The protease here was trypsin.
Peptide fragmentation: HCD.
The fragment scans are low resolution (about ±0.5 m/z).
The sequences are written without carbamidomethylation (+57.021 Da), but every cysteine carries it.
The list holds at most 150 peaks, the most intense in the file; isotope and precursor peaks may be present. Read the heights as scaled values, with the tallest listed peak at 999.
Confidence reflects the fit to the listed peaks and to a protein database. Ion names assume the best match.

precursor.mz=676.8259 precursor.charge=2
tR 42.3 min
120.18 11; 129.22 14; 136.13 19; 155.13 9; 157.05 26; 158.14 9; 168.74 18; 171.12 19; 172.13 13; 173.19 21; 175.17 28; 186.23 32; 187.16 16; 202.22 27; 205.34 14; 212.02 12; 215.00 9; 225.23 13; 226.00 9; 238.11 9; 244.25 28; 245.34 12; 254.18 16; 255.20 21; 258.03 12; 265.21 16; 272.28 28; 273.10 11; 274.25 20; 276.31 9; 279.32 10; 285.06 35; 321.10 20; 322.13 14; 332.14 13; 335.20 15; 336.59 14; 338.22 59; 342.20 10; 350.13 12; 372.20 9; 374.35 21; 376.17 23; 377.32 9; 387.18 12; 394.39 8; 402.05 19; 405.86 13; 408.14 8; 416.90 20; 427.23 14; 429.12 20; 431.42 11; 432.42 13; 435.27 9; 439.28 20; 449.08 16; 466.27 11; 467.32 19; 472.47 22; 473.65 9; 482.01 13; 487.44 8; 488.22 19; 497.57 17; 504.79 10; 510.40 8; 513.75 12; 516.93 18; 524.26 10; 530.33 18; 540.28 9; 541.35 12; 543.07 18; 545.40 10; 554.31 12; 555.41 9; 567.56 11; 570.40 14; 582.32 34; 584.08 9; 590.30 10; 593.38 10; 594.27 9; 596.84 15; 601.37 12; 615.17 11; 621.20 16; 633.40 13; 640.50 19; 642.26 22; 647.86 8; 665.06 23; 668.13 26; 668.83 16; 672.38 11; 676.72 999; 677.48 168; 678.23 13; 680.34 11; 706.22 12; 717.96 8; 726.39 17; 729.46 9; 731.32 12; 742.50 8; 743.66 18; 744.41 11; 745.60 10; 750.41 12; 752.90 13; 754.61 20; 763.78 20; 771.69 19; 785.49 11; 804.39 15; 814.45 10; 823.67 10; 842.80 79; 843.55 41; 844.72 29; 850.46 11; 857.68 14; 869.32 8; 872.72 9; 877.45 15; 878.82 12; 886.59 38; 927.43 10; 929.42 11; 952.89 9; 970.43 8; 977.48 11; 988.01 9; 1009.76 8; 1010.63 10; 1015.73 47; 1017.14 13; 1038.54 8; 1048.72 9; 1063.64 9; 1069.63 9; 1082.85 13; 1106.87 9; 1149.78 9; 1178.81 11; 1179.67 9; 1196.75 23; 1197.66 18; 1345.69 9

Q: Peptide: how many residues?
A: Number of residues: 11.

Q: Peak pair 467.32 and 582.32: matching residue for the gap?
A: A residue mass of 115.03, that of aspartate (D), matches the observed gap of 115.00.

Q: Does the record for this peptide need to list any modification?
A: No reportable modification.

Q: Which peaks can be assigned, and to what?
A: 175.17 y1 +R, 338.22 y2 +Y, 467.32 y3 +E, 582.32 y4 +D, 1010.63 y8, 1196.75 y10 +GE, 886.59 b8, 1015.73 b9 +E, 439.28 b4-NH3, 129.22 a1, 186.23 a2, 668.13 parent-H2O²⁺, 136.13 imm(Y), 1197.66 y10+i

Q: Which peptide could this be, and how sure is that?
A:
#1 RGELLSDDEYR, 0.99

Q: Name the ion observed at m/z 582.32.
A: You are looking at y4 at m/z 582.32, which corresponds to the last 4 residues (DEYR), charge 1+.

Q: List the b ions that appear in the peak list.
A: b8 and b9.

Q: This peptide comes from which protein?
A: DNA-directed RNA polymerase subunit beta' (rpoC, Q9RVW0), residues 148 to 158.

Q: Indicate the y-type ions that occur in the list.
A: y1, y2, y3, y4, y8 and y10.